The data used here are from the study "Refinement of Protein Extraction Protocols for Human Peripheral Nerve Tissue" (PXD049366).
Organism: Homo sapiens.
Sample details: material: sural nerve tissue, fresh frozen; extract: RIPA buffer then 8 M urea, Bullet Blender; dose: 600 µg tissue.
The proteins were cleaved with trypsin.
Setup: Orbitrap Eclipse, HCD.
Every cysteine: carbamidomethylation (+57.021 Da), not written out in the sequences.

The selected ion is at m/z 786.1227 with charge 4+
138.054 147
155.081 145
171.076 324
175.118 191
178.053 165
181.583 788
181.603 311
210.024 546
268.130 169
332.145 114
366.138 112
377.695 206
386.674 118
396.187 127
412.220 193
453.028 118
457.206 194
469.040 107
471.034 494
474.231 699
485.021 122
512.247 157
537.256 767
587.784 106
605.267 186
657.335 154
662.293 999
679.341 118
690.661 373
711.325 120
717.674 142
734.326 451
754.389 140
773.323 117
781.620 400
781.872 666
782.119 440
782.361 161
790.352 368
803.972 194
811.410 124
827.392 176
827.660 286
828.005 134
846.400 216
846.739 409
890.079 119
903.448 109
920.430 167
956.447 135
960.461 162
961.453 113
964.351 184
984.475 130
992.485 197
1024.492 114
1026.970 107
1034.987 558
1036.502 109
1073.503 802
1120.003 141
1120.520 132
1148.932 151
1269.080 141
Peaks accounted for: y1 = 175.118 | y4 = 474.231 | y5 = 605.267 | y6 = 662.293 | y7 = 790.352 | y8 = 903.448 | y9 = 960.461 | y10 = 1073.503 | y10^2+ = 537.256 | y11^2+ = 587.784 | b23^2+ = 920.430 | b25^2+ = 984.475 | b26^2+ = 1034.987 | b28^2+ = 1120.003 | b31^2+ = 1269.080 | y4-NH3 = 457.206 | y7-NH3 = 773.323 | y7-H2O^2+ = 386.674 | b12-NH3 = 961.453 | prec-H2O^4+ = 781.620 | prec-NH3^4+ = 781.872 | int. GP = 155.081 | int. P(ox)G = 171.076 | int. GPP(ox) = 268.130 | int. P(ox)GLQ = 412.220 | prec-NH3^4+ isotope = 782.119
Leading candidate: GGAGPP(ox)GPEGGKGAAGPP(ox)GPP(ox)GAAGTP(ox)GLQGMP(ox)GER
Assignment confidence: 0.25
Other contenders: something unlisted (prob. 0.75)
Measured neutral mass: 3140.462 Da